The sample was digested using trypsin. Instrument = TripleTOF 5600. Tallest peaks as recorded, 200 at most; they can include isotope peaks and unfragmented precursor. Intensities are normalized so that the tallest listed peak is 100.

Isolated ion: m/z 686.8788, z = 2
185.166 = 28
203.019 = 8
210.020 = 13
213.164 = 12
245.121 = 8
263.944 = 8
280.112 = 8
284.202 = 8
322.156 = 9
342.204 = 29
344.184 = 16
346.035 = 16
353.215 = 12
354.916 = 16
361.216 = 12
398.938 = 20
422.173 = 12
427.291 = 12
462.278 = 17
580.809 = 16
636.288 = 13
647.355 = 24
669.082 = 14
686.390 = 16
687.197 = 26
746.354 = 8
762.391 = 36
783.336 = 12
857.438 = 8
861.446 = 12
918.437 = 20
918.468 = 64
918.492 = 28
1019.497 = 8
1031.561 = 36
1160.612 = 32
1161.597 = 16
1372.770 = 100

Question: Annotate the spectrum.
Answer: a2+ at 185.166, b2+ at 213.164, y2-NH3+ at 245.121, b3+ at 342.204, y3+ at 361.216, y4+ at 462.278, y11++ at 580.809, y6+ at 647.355, y7+ at 762.391, y8+ at 861.446, y9+ at 918.468, y10+ at 1031.561, y11+ at 1160.612

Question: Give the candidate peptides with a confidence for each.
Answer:
1) LVEIGVDNATVSR (99%)

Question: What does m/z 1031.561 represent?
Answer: m/z 1031.561 is labelled y10+, which refers to the last 10 residues (IGVDNATVSR), charge 1+.

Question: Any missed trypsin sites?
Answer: None were missed.

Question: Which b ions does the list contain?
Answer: b2 and b3.

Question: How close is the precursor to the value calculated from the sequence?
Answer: Error in ppm: +5.3 (calculated m/z 686.8752).